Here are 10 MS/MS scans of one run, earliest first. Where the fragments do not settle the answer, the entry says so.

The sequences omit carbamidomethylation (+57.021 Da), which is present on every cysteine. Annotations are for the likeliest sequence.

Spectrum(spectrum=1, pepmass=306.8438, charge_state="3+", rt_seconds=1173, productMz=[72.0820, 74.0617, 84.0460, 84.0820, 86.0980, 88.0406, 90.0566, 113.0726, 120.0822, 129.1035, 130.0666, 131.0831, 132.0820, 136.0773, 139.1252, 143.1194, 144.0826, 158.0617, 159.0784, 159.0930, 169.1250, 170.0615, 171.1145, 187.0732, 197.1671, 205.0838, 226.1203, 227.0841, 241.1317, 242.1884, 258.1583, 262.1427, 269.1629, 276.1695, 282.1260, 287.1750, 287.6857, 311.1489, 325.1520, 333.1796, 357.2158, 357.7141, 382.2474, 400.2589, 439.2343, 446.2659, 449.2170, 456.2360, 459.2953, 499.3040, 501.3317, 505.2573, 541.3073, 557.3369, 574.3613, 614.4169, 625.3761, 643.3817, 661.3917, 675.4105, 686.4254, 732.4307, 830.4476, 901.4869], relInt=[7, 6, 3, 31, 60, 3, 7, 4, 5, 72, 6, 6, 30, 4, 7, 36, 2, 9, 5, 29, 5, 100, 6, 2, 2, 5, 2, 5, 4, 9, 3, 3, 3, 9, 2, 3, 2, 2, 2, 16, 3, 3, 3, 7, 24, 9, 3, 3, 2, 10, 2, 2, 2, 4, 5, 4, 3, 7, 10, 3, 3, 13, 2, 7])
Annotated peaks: 86.0980 = immonium L/I, 84.0820 = immonium K-NH3, 159.0930 = immonium W, 333.1796 = y3, 732.4307 = y7, 446.2659 = y4, 90.0566 = y1, 400.2589 = GTKI internal, 74.0617 = immonium T, 205.0838 = y2, 574.3613 = y5, 557.3369 = y5-NH3, 357.7141 = y7-H2O²⁺, 357.2158 = IKD internal, 287.1750 = GTK internal, 269.1629 = GTK-H2O internal, 88.0406 = immonium D, 675.4105 = y6, 187.0732 = y2-H2O, 287.6857 = y5²⁺
Best match: WGTKIKDA
How sure: 0.99

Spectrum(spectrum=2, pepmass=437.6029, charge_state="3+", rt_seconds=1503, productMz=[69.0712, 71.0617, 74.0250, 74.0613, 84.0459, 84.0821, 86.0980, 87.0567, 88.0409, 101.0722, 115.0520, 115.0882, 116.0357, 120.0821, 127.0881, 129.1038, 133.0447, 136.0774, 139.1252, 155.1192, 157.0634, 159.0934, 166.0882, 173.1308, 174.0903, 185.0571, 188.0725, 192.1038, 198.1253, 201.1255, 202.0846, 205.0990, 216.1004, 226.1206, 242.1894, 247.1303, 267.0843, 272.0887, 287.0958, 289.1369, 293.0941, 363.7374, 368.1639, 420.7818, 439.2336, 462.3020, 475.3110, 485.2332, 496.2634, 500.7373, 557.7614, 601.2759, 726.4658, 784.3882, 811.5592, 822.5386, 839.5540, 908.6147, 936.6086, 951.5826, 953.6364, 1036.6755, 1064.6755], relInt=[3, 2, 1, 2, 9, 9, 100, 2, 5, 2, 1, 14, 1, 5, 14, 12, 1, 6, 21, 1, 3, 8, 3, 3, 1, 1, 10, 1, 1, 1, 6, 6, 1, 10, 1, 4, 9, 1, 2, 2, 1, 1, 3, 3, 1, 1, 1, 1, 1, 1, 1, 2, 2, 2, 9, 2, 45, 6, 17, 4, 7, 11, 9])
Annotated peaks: 86.0980 = immonium L/I, 839.5540 = b7, 936.6086 = b8, 129.1038 = b2²⁺, 1036.6755 = a9, 226.1206 = PQ internal, 811.5592 = a7, 1064.6755 = b9, 84.0821 = immonium K-NH3, 84.0459 = immonium E-H2O, 908.6147 = a8, 88.0409 = immonium D, 247.1303 = y2, 101.0722 = immonium Q, 726.4658 = b6, 822.5386 = b7-NH3, 116.0357 = y1-H2O, 198.1253 = PQ-CO internal, 363.7374 = b6²⁺
Best match: KKRIEAIPQID
How sure: 0.98

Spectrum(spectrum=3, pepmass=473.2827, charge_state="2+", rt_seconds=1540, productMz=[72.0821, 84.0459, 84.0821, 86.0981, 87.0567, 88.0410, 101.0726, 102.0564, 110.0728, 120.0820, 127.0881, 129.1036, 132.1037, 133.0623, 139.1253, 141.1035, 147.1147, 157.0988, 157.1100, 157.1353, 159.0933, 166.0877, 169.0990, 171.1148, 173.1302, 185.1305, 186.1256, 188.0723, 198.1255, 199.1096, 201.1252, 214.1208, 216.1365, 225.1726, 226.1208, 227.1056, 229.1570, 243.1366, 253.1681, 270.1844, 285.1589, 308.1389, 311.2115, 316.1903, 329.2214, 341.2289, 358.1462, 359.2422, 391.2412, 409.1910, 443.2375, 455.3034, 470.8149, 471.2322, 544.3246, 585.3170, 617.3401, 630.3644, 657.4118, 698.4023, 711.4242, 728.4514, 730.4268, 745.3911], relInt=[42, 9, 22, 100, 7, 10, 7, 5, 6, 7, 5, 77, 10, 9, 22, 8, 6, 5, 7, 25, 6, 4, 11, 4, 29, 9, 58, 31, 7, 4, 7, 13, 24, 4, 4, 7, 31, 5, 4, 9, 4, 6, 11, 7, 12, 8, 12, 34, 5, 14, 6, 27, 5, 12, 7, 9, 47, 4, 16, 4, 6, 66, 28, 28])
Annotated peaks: 86.0981 = immonium L/I, 129.1036 = y1-H2O, 617.3401 = y5, 730.4268 = y6, 216.1365 = b2, 84.0821 = immonium K-NH3, 329.2214 = b3, 471.2322 = LPEM internal, 358.1462 = PEM internal, 311.2115 = b3-H2O, 84.0459 = immonium E-H2O, 198.1255 = b2-H2O, 147.1147 = y1, 102.0564 = immonium E, 391.2412 = y3, 199.1096 = b2-NH3
Best match: SKLPEMLK
How sure: 0.98

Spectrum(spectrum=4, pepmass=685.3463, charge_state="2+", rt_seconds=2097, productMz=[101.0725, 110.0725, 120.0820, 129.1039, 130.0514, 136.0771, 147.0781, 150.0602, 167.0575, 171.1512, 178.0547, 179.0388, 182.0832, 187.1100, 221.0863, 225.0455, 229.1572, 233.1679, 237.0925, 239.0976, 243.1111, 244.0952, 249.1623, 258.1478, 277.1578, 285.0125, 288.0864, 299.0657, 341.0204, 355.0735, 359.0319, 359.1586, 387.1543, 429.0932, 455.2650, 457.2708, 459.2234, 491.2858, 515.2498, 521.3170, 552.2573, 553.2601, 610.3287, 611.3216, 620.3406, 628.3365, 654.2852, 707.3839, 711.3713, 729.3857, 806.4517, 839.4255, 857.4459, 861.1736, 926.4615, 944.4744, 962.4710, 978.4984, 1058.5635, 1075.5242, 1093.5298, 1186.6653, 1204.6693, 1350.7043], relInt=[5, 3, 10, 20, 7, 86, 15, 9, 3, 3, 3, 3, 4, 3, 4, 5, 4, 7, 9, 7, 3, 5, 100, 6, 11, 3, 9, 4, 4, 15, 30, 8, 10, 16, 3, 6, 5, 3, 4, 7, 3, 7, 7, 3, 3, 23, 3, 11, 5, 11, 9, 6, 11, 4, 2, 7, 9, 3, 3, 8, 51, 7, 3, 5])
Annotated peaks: 249.1623 = a2, 136.0771 = immonium Y, 1093.5298 = y10, 277.1578 = b2, 707.3839 = y6, 387.1543 = DGDV internal, 806.4517 = y7, 237.0925 = y2, 150.0602 = y1, 288.0864 = DGD internal, 1075.5242 = y10-H2O, 101.0725 = immonium Q, 978.4984 = y9
Best match: YIDGDVKLTQSM
How sure: 0.99

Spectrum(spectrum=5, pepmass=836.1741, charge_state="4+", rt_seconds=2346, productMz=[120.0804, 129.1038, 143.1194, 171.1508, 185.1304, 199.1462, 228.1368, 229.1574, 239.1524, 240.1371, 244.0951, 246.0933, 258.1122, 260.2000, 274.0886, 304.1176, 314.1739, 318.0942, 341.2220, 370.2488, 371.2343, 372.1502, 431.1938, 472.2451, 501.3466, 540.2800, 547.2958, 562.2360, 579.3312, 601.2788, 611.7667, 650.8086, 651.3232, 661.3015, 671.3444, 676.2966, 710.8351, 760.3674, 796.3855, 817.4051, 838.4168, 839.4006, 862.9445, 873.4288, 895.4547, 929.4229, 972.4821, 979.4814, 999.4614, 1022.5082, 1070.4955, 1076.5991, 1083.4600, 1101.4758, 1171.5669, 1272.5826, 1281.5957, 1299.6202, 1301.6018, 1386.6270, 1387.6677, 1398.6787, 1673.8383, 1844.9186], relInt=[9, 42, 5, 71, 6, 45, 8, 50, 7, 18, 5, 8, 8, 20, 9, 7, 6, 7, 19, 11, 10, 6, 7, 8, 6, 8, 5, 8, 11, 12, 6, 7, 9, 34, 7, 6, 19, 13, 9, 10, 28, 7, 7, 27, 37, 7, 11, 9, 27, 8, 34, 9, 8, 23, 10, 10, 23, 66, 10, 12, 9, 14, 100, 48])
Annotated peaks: 171.1508 = a2, 1299.6202 = b13, 1844.9186 = y17, 199.1462 = b2, 895.4547 = b9, 873.4288 = y16²⁺, 1281.5957 = b26²⁺, 260.2000 = y2, 1398.6787 = b14, 370.2488 = y3-H2O, 579.3312 = b6, 371.2343 = b4, 796.3855 = b8, 120.0804 = immonium F, 258.1122 = AGE internal, 540.2800 = b11-H2O²⁺, 228.1368 = VAG internal, 304.1176 = TSD internal, 862.9445 = b18²⁺, 671.3444 = y12²⁺, 501.3466 = y4, 314.1739 = DVV internal
Best match: VVTAAHCGVTTSDVVVAGEFDQGSSSEKIQKL plus a sodium ion in place of a proton (+21.982 Da), site not determined
How sure: 0.40

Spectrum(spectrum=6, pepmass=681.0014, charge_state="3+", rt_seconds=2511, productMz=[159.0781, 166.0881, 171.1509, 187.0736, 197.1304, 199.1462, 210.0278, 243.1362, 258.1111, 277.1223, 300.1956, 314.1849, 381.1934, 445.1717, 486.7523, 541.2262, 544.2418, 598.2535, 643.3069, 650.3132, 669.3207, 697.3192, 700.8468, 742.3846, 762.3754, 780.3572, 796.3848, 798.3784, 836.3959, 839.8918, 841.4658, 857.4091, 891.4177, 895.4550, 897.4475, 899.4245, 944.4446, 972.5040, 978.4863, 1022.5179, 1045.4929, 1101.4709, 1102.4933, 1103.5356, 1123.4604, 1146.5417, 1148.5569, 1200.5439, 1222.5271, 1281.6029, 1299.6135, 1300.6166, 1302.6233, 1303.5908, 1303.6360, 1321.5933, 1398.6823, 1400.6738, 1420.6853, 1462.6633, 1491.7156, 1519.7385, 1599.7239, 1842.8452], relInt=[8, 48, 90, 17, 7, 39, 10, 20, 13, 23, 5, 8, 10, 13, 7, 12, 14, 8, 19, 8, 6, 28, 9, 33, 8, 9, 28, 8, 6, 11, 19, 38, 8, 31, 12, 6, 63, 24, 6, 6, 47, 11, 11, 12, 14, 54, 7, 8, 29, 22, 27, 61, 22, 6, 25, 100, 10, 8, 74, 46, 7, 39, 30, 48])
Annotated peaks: 171.1509 = a2, 944.4446 = y9, 1146.5417 = y11, 1842.8452 = y18, 166.0881 = y1, 1045.4929 = y10, 1462.6633 = y14, 199.1462 = b2, 857.4091 = y8, 742.3846 = y7, 895.4550 = b9, 1599.7239 = y15, 796.3848 = b8, 1299.6135 = b13, 1303.6360 = y13+i, 1281.6029 = b13-H2O, 1302.6233 = y13, 643.3069 = y6, 544.2418 = y5, 445.1717 = y4, 1398.6823 = b14, 381.1934 = TAAH internal, 650.3132 = b13²⁺, 978.4863 = b10-H2O, 300.1956 = b3
Best match: VVTAAHCGVTTSDVVVAGEF and a sodium ion in place of a proton (+21.982 Da), position not fixed by the fragments
How sure: 0.90

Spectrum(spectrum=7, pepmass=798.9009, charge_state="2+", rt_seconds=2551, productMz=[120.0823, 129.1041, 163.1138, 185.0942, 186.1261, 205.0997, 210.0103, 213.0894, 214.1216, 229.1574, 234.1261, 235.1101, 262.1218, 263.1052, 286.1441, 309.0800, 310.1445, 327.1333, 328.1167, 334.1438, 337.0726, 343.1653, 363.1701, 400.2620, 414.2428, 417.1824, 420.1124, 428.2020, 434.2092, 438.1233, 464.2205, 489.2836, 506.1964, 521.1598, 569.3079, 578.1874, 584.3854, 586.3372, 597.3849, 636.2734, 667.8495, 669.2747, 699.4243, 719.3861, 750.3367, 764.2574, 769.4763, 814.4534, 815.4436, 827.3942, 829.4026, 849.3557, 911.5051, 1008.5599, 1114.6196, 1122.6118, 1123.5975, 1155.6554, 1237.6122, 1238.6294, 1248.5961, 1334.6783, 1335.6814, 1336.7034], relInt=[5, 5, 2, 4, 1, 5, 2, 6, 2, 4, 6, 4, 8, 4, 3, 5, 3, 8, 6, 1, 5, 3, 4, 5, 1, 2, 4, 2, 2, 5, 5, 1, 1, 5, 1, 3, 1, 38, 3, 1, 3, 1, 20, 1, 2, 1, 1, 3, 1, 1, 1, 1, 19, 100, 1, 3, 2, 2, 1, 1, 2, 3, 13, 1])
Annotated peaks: 1008.5599 = y10, 586.3372 = y6, 699.4243 = y7, 911.5051 = y9, 327.1333 = PDN internal, 213.0894 = PD internal, 120.0823 = immonium F, 263.1052 = b2, 235.1101 = a2, 185.0942 = PD-CO internal, 814.4534 = y8, 310.1445 = PPD internal, 667.8495 = y13²⁺, 1122.6118 = y11, 1334.6783 = y13, 489.2836 = y5, 636.2734 = PDNPPD internal, 569.3079 = y6-NH3
Best match: N[+0.9840]FPDNPPDIPGGRSL
How sure: 0.35
Next best: NFPDNPPDIPGGRSL with an M+1 precursor (0.30); NFPDN[+0.9840]PPDIPGGRSL (0.25)
The 1 Da shift has two readings: isotope or deamidation.

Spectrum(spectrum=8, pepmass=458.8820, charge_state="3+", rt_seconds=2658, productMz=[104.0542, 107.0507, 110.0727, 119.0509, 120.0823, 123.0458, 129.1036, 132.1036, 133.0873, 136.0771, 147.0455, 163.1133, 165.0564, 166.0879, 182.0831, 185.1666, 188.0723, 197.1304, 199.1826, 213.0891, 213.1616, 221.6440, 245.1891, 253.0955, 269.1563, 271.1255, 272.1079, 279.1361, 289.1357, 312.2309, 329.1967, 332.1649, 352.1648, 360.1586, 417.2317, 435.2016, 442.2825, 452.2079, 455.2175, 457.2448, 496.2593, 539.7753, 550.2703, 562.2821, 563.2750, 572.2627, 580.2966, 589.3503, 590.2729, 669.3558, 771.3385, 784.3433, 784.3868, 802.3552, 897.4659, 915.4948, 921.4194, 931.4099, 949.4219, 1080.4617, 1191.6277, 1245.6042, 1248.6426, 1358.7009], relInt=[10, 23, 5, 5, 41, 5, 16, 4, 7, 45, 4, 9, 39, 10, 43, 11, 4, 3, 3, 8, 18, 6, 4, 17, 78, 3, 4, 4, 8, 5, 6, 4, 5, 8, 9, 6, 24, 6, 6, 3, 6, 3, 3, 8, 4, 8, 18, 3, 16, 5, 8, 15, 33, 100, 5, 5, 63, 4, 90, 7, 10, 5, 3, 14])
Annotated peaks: 802.3552 = b7, 949.4219 = b8, 136.0771 = immonium Y, 182.0831 = y1, 120.0823 = immonium F, 253.0955 = b2, 590.2729 = b5, 784.3433 = b7-H2O, 104.0542 = immonium M, 572.2627 = b5-H2O, 213.0891 = PD internal, 562.2821 = a5, 360.1586 = PDF internal, 1080.4617 = b9, 435.2016 = b4-H2O, 110.0727 = immonium H, 352.1648 = b3, 931.4099 = b8-H2O
Best match: DHVTHPDFMLY
How sure: 0.99

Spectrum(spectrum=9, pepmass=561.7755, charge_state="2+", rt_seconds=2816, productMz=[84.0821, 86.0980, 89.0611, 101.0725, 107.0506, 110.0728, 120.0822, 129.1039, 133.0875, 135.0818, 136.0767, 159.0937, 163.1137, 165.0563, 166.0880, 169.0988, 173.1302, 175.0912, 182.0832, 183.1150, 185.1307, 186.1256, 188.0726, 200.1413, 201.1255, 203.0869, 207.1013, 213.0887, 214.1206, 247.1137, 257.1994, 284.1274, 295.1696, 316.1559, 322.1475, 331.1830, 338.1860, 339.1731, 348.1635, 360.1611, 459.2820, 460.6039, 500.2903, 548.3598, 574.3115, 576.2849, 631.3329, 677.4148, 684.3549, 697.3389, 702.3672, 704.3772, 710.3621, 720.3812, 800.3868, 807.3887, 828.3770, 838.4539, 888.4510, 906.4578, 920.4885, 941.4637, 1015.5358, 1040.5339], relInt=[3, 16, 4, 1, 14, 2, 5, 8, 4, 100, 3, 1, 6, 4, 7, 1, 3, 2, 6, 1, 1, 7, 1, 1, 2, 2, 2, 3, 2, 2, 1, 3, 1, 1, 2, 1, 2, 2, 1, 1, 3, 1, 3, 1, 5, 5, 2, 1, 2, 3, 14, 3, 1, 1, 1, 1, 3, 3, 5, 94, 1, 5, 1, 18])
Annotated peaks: 86.0980 = immonium L/I, 182.0832 = y1, 120.0822 = immonium F, 941.4637 = b8, 828.3770 = b7, 136.0767 = immonium Y, 697.3389 = b6, 173.1302 = a2, 201.1255 = b2, 338.1860 = b3, 110.0728 = immonium H, 183.1150 = b2-H2O, 800.3868 = a7, 295.1696 = y2
Best match: VTHPDFMLY
How sure: 0.85

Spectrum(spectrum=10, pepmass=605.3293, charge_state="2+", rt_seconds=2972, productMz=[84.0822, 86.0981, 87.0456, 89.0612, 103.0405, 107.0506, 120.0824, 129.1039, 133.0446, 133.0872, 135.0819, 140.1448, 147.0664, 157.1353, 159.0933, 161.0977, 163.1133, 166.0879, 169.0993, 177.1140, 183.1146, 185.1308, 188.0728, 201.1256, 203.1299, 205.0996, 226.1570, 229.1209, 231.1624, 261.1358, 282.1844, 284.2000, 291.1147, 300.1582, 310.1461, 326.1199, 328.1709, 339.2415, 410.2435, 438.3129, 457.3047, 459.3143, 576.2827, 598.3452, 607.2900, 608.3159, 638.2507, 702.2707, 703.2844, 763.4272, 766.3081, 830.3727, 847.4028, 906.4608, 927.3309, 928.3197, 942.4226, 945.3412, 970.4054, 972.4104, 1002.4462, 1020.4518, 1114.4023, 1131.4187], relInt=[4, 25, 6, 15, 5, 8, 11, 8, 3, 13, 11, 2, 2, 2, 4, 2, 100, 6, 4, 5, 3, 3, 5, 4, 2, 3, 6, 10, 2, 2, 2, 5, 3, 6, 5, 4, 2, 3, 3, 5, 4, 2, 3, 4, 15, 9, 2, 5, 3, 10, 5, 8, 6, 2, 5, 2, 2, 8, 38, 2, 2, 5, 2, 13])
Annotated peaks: 86.0981 = immonium L/I, 120.0824 = immonium F, 229.1209 = b2, 763.4272 = y6, 300.1582 = b3, 166.0879 = y1, 201.1256 = a2, 84.0822 = immonium K-NH3, 326.1199 = y2, 133.0446 = immonium C(cam)
Best match: LDAFPKLVCF
How sure: 0.40

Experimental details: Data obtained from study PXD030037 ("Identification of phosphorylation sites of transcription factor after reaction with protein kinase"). The biological material was derived from Malus domestica. In vitro kinase reaction products separated by 10% SDS-PAGE and stained with Coomassie; in-gel chymotrypsin digestion; nanoflow UPLC on an in-house C18 column (6-95% acetonitrile); Q Exactive top-20 data-dependent acquisition. Sample details: extract: in-gel chymotrypsin digest. Protease used: chymotrypsin. Instrument for these spectra: Q Exactive.